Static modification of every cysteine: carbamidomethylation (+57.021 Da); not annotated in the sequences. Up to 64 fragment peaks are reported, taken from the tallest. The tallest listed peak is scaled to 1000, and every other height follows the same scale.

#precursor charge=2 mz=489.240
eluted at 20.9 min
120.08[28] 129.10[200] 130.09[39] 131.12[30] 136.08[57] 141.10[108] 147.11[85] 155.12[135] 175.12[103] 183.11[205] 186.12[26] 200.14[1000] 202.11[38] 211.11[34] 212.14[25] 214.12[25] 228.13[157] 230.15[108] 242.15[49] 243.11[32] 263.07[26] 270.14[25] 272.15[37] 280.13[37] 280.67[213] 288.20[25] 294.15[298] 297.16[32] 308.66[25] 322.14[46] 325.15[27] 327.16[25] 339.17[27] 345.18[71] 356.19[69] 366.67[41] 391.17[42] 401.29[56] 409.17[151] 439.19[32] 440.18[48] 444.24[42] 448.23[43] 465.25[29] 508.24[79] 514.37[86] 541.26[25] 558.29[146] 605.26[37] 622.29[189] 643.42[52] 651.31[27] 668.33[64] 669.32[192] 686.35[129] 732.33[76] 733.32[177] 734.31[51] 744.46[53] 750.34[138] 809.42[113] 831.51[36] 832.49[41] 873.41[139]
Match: NLQNVDM(ox)K (confidence 99%)
Mods: oxidation on M7
Bonds covered: 6 of 7
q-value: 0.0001
Protein match: CD44 antigen (CD44, P16070)
Position in protein: 732-739
Taxon: Homo sapiens
Neutral mass: 976.465 Da
Annotation: 129.10: y1-H2O, 130.09: y1-NH3, 147.11: y1, 186.12: internal-NV-CO, 200.14: a2, 211.11: b2-NH3, 214.12: internal-NV, 228.13: b2, 230.15: y2-CH4SO, 242.15: internal-LQ, 243.11: internal-QN, 263.07: internal-DM(ox), 294.15: y2, 339.17: b3-NH3, 345.18: y3-CH4SO, 356.19: b3, 366.67: y6-H2O++, 391.17: y3-H2O, 409.17: y3, 444.24: y4-CH4SO, 508.24: y4, 558.29: y5-CH4SO, 605.26: y5-NH3, 622.29: y5, 686.35: y6-CH4SO, 732.33: y6-H2O, 733.32: y6-NH3, 750.34: y6

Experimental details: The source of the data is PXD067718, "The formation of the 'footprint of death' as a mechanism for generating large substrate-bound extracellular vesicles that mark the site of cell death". Sample from Homo sapiens. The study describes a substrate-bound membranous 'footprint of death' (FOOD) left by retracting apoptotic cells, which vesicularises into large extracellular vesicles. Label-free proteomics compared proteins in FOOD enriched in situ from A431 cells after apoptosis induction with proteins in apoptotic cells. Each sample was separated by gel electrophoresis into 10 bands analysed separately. Sample details: strain: A431; treatment: BH3-mimetic cocktail (ABT-737 plus S63845); dose: 2.5 µM ABT-737, 0.5 µM S63845. Enzymatic digestion was performed using trypsin. Measured on Orbitrap Eclipse (HCD).